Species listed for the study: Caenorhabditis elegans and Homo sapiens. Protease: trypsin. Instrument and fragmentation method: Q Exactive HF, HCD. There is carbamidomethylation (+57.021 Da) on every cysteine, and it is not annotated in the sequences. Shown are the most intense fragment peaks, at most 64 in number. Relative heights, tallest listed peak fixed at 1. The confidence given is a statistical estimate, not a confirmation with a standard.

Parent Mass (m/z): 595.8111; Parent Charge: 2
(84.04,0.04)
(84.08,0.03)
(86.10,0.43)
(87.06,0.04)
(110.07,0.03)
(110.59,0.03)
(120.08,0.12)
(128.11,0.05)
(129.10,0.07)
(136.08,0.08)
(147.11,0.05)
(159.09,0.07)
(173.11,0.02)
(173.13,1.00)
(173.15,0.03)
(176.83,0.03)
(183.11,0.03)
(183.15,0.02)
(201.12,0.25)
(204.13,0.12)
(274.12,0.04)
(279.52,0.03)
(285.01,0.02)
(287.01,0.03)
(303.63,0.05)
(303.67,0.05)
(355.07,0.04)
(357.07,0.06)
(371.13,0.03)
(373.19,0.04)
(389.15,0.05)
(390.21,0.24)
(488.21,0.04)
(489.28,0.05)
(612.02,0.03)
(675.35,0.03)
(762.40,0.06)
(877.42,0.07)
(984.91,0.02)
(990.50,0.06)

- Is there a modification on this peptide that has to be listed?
  Negative.

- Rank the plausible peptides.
  SILDSWVWGK (99%)

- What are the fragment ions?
  Imm-K-NH3 84.08; Imm-L/I 86.10; y1-H2O 129.10; y1 147.11; Imm-W 159.09; a2 173.13; b2-H2O 183.11; b2 201.12; y2 204.13; int. SW 274.12; int. DSW-H2O 371.13; y3-NH3 373.19; int. DSW 389.15; y3 390.21; int. DSWV 488.21; y4 489.28; y5 675.35; y6 762.40; y7 877.42; y8 990.50